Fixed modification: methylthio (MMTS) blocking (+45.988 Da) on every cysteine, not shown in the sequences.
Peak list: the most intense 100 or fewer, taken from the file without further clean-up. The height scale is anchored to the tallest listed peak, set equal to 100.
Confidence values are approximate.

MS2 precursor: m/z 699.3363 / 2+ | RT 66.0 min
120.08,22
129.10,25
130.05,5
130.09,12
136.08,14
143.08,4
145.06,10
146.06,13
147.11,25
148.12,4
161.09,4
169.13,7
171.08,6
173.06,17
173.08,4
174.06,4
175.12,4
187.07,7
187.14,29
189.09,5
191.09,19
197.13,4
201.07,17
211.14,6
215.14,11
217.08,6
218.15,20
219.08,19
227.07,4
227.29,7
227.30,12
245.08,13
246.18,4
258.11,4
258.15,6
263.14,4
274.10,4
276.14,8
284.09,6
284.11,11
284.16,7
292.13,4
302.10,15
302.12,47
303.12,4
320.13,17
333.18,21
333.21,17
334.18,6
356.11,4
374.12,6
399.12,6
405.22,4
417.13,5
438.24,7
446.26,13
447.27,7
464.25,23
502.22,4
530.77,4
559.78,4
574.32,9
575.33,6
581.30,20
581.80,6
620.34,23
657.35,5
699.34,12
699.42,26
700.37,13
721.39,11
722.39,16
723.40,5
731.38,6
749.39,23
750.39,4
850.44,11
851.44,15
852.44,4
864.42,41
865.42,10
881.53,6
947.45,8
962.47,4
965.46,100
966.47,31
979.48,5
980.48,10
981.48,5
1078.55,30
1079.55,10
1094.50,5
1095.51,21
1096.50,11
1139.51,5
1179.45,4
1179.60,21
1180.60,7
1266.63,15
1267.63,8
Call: MSTLTDEGVMSVK
Certainty: 99%
Theoretical neutral mass: 1396.6578 Da
Intensity explained: 61%
Cleavages seen: 11 of 12
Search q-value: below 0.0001
Precursor neutral mass: 1396.658 Da
Stretches of unproven order: G8-V9
Peak identities: 129.10: y1-H2O, 130.09: y1-NH3, 147.11: y1, 148.12: y1 M+1, 161.09: int ST-CO, 171.08: int ST-H2O, 187.07: int EG, 187.14: int TL-CO, 189.09: int ST, 191.09: a2, 197.13: int TL-H2O, 201.07: b2-H2O, 215.14: int TL, 217.08: int TD, 219.08: b2, 227.07: int DE-H2O, 245.08: int DE, 246.18: y2, 284.09: int DEG-H2O, 292.13: a3, 302.10: int DEG, 302.12: b3-H2O, 303.12: b3-H2O M+1, 320.13: b3, 333.21: y3, 464.25: y4, 530.77: y10-H2O²⁺, 581.30: y11-H2O²⁺, 581.80: y11-H2O²⁺ M+1, 620.34: y6, 699.34: parent²⁺, 731.38: y7-H2O, 749.39: y7, 750.39: y7 M+1, 864.42: y8, 865.42: y8 M+1, 947.45: y9-H2O, 965.46: y9, 966.47: y9 M+1, 1078.55: y10, 1079.55: y10 M+1, 1179.60: y11, 1180.60: y11 M+1, 1266.63: y12, 1267.63: y12 M+1

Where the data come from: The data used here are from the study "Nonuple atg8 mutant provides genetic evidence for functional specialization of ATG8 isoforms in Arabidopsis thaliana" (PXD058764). The biological source of the sample is Arabidopsis thaliana. Sample details: strain: Col-0; material: seedlings, 7-day-old; extract: streptavidin pull-down of biotinylated proteins, on-bead trypsin digest. Enzymatic digestion was performed using trypsin. The instrument in this experiment was Orbitrap Exploris 480; ions were fragmented by HCD.